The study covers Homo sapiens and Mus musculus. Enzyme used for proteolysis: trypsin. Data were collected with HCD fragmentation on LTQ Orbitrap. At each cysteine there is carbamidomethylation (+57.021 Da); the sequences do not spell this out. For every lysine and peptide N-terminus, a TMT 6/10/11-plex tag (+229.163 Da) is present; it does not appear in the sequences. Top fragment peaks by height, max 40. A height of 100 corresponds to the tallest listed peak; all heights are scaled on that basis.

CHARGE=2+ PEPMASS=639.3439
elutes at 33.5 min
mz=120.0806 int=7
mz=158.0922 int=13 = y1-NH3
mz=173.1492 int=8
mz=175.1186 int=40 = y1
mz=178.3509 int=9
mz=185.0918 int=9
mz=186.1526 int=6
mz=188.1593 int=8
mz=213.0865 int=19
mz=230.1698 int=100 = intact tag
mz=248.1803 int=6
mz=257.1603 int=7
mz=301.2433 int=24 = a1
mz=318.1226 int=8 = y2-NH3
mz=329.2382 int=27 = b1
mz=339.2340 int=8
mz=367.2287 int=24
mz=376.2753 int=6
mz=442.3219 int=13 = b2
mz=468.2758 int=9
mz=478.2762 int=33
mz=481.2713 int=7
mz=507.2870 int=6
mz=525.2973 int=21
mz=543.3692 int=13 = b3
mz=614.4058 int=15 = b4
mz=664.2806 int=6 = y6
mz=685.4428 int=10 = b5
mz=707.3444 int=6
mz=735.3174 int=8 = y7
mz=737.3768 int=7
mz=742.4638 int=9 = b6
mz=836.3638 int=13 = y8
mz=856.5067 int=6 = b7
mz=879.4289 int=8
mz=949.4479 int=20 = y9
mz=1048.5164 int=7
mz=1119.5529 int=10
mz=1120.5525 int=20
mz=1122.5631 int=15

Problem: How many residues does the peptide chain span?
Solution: Residue count: 10.

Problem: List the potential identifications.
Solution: VLTAAGNSCR
How sure: 99%

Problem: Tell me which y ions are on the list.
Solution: y1, y6, y7, y8 and y9.

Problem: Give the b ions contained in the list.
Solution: b1, b2, b3, b4, b5, b6 and b7.